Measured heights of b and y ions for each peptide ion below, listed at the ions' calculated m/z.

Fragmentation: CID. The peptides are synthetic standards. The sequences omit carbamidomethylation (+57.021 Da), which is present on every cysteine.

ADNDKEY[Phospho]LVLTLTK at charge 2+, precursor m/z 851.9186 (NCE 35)
248.160;90 [y2]
301.114;10 [b3]
361.245;240 [y3]
416.141;100 [b4]
462.292;460 [y4]
515.200;30 [b8²⁺]
544.236;40 [b5]
564.734;110 [b9²⁺]
575.376;490 [y5]
621.276;40 [b10²⁺]
644.352;520 [y10²⁺]
671.800;120 [b11²⁺]
673.279;130 [b6]
674.445;280 [y6]
701.865;220 [y11²⁺]
728.342;10 [b12²⁺]
758.887;1000 [y12²⁺]
778.866;140 [b13²⁺]
787.529;160 [y7]
816.400;120 [y13²⁺]
916.308;90 [b7]
1029.392;230 [b8]
1030.558;310 [y8]
1128.461;300 [b9]
1159.601;200 [y9]
1241.545;300 [b10]
1287.696;60 [y10]
1342.593;130 [b11]
1455.677;100 [b12]
1556.724;30 [b13]

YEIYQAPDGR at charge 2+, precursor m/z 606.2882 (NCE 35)
232.140;170 [y2]
293.113;760 [b2]
347.167;30 [y3]
403.693;20 [y7²⁺]
406.197;390 [b3]
444.220;890 [y4]
460.235;120 [y8²⁺]
515.257;930 [y5]
524.757;30 [y9²⁺]
569.261;190 [b4]
643.316;570 [y6]
697.319;340 [b5]
768.356;470 [b6]
806.379;1000 [y7]
865.409;20 [b7]
919.463;770 [y8]
980.436;80 [b8]
1048.506;20 [y9]

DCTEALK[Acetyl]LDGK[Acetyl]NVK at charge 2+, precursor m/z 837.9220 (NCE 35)
246.181;20 [y2]
276.065;20 [b2]
360.224;190 [y3]
377.113;20 [b3]
506.155;40 [b4]
530.330;80 [y4]
577.192;120 [b5]
585.348;20 [y10²⁺]
587.351;440 [y5]
649.869;10 [y11²⁺]
690.276;360 [b6]
700.393;90 [y12²⁺]
702.378;910 [y6]
715.335;20 [b12²⁺]
764.869;50 [b13²⁺]
780.409;40 [y13²⁺]
815.462;1000 [y7]
860.382;480 [b7]
973.466;550 [b8]
985.568;770 [y8]
1088.493;250 [b9]
1098.652;320 [y9]
1145.514;60 [b10]
1169.689;270 [y10]
1298.731;80 [y11]
1315.620;300 [b11]
1399.779;50 [y12]
1429.663;80 [b12]
1528.731;280 [b13]

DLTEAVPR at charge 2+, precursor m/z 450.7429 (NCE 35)
229.118;80 [b2]
272.172;170 [y2]
330.166;70 [b3]
336.687;200 [y6²⁺]
371.240;110 [y3]
442.277;1000 [y4]
459.209;10 [b4]
530.246;70 [b5]
571.320;110 [y5]
629.314;140 [b6]
672.367;170 [y6]

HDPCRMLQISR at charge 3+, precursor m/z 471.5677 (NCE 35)
253.093;150 [b2]
452.263;10 [y7²⁺]
455.705;10 [b7²⁺]
503.294;10 [y4]
580.805;1000 [y9²⁺]
638.318;170 [y10²⁺]

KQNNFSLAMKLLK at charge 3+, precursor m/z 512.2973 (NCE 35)
147.113;30 [y1]
186.106;10 [b3²⁺]
187.144;10 [y3²⁺]
243.127;60 [b4²⁺]
251.192;20 [y4²⁺]
257.161;10 [b2]
260.197;90 [y2]
316.661;110 [b5²⁺]
352.230;430 [y6²⁺]
360.177;70 [b6²⁺]
371.204;100 [b3]
373.281;150 [y3]
408.772;300 [y7²⁺]
416.719;90 [b7²⁺]
452.238;160 [b8²⁺]
485.247;90 [b4]
501.376;320 [y4]
525.823;80 [y9²⁺]
581.805;40 [b10²⁺]
582.844;560 [y10²⁺]
632.416;680 [y5]
638.348;390 [b11²⁺]
639.866;20 [y11²⁺]
694.890;310 [b12²⁺]
703.453;1000 [y6]
719.347;300 [b6]
816.538;250 [y7]
832.431;210 [b7]
903.468;200 [b8]
1034.509;40 [b9]

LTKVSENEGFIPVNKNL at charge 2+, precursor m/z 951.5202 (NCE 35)
374.240;30 [y3]
442.302;50 [b4]
488.283;90 [y4]
501.293;10 [y9²⁺]
529.334;30 [b5]
553.280;70 [b10²⁺]
587.351;40 [y5]
658.377;70 [b6]
684.404;970 [y6]
687.357;20 [y12²⁺]
772.420;30 [b7]
780.407;20 [y14²⁺]
797.488;100 [y7]
828.951;30 [b15²⁺]
844.454;110 [y15²⁺]
885.973;190 [b16²⁺]
894.978;120 [y16²⁺]
901.463;90 [b8]
1001.578;80 [y9]
1105.552;110 [b10]
1130.620;30 [y10]
1218.636;1000 [b11]
1244.663;80 [y11]
1315.689;10 [b12]
1373.706;40 [y12]
1414.758;90 [b13]
1460.738;130 [y13]
1528.801;40 [b14]
1559.806;50 [y14]

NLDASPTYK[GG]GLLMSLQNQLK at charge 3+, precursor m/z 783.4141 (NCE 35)
228.134;120 [b2]
260.197;50 [y2]
315.682;10 [y5²⁺]
343.161;160 [b3]
372.224;20 [y6²⁺]
388.255;70 [y3]
414.198;200 [b4]
415.740;60 [y7²⁺]
481.260;120 [y8²⁺]
501.230;400 [b5]
502.298;650 [y4]
537.802;70 [y9²⁺]
552.770;30 [b9²⁺]
581.280;50 [b10²⁺]
594.344;40 [y10²⁺]
598.283;50 [b6]
622.855;40 [y11²⁺]
630.357;840 [y5]
637.822;110 [b11²⁺]
694.364;240 [b12²⁺]
699.331;90 [b7]
743.441;520 [y6]
759.885;290 [b13²⁺]
803.401;180 [b14²⁺]
825.456;80 [y13²⁺]
830.473;1000 [y7]
859.943;190 [b15²⁺]
862.394;180 [b8]
875.980;40 [y14²⁺]
924.506;960 [y15²⁺]
961.514;650 [y8]
980.993;160 [b17²⁺]
1045.023;160 [b18²⁺]
1061.054;30 [y18²⁺]
1074.598;220 [y9]
1101.565;540 [b19²⁺]
1104.532;50 [b9]
1117.596;40 [y19²⁺]
1161.553;40 [b10]
1244.703;50 [y11]
1274.638;80 [b11]
1387.722;60 [b12]
1518.762;20 [b13]